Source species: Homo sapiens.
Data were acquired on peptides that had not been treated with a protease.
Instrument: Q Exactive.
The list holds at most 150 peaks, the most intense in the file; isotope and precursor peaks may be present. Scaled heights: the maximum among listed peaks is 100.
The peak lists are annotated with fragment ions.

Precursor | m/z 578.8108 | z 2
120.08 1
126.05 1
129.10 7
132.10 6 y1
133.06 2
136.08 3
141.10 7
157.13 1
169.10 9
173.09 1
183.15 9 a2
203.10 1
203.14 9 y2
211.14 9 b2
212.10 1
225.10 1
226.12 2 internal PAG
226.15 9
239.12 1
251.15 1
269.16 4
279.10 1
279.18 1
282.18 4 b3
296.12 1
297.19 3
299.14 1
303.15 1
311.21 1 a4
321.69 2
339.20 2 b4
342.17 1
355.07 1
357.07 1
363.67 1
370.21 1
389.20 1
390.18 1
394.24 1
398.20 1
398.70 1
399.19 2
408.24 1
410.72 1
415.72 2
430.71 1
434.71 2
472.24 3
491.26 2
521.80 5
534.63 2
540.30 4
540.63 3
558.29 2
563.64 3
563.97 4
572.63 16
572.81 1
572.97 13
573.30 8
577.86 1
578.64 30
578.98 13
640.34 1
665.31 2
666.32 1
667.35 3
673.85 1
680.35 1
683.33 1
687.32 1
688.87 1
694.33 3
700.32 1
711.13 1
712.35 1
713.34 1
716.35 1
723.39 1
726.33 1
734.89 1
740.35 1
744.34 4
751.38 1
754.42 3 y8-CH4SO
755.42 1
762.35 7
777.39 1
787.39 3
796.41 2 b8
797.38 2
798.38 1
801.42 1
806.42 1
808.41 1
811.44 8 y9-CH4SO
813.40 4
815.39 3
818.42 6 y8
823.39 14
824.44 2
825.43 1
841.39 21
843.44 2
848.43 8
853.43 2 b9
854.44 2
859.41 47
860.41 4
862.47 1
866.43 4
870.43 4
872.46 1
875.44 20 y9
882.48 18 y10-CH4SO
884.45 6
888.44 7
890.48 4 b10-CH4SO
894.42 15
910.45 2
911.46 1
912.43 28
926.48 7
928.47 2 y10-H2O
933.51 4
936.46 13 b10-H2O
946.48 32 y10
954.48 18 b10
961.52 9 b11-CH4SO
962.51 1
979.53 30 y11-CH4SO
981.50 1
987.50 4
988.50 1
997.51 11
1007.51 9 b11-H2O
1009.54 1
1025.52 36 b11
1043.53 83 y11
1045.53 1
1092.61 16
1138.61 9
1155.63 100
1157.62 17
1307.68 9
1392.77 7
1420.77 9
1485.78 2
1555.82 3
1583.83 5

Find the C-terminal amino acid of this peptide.
The residue is leucine or isoleucine (L/I).

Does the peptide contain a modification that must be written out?
The answer is yes: oxidation on M8.

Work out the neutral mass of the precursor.
1155.607 Da = 2 × (m/z − 1.00728).

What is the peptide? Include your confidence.
LPAGPRGM(ox)GTAL
Certainty: 0.99
Could also be: -
Probably co-isolated: APKPPFQSHF, charge 2, m/z 578.30; its peaks: 169.10 (b2), 297.19 (b3), 303.15 (y2), 390.18 (y3), 394.24 (b4), 762.35 (y6), 859.41 (y7), 987.50 (y8)